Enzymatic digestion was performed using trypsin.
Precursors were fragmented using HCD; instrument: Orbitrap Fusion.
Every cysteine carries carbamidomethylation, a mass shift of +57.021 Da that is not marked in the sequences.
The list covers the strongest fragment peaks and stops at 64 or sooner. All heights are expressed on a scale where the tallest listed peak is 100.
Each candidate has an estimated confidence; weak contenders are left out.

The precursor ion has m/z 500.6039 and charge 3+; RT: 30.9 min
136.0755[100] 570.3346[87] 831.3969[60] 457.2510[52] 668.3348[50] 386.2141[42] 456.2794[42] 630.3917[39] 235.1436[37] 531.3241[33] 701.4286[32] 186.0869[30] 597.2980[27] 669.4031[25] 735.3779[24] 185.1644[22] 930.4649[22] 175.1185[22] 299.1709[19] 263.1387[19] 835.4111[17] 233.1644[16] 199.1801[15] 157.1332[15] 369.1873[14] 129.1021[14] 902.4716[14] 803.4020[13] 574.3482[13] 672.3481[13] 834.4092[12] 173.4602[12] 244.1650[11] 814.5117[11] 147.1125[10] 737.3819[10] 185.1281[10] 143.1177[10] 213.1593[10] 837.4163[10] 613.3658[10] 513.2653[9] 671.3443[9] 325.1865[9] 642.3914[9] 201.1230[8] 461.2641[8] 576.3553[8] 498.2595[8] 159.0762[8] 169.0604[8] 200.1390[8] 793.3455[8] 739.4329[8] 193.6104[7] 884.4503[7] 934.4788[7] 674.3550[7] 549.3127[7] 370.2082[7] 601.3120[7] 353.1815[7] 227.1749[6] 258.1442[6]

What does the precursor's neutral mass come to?
1498.790 Da, where the mass equals 3 times (m/z − 1.00728).

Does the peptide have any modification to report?
No, nothing to report.

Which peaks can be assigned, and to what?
{"175.1185": "y1+", "386.2141": "y3+", "193.6104": "y3++", "457.2510": "y4+", "570.3346": "y5+", "669.4031": "y6+", "672.3481": "y12++", "597.2980": "b5+", "668.3348": "b6+", "831.3969": "b7+", "930.4649": "b8+", "369.1873": "y3-NH3+", "803.4020": "a7+", "902.4716": "a8+", "157.1332": "internal-IA-CO", "185.1281": "internal-IA", "185.1644": "internal-VI-CO", "213.1593": "internal-VI", "235.1436": "internal-YV-CO", "263.1387": "internal-YV", "136.0755": "imm. Y"}

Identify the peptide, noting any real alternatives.
1. RIPDDAYVIAPNR, 0.99

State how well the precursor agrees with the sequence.
The calculated m/z equals 500.6037; accordingly, the error equals +0.4 ppm.